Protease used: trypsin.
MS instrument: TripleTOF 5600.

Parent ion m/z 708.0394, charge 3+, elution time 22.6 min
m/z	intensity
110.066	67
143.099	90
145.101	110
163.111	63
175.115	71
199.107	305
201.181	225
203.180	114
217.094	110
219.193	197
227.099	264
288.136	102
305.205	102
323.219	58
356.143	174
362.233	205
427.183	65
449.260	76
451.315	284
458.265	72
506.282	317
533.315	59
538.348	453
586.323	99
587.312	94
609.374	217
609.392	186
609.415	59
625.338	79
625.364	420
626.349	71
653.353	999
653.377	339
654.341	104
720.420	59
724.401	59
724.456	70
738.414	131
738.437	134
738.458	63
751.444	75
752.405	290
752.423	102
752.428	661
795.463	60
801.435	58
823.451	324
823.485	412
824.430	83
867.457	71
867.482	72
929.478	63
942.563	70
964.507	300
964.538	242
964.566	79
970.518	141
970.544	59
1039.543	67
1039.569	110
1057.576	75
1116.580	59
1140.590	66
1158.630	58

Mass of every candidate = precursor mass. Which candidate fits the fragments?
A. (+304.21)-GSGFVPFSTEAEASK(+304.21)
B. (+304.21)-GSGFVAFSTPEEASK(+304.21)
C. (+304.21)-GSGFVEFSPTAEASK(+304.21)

(+304.21)-GSGFVAFSTPEEASK(+304.21), labeled B. b and y ions with a match: 10 for A, 15 for B and 9 for C.

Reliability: 99%
Ion assignments: 451.315 y1, 538.348 y2, 609.392 y3, 738.437 y4, 867.482 y5, 964.538 y6, 362.233 b1, 449.260 b2, 506.282 b3, 653.353 b4, 752.423 b5, 823.451 b6, 970.518 b7, 1057.576 b8, 1158.630 b9, 720.420 y4-H2O, 1039.543 b8-H2O, 1140.590 b9-H2O, 795.463 a6, 356.143 internal-PEE, 427.183 internal-PEEA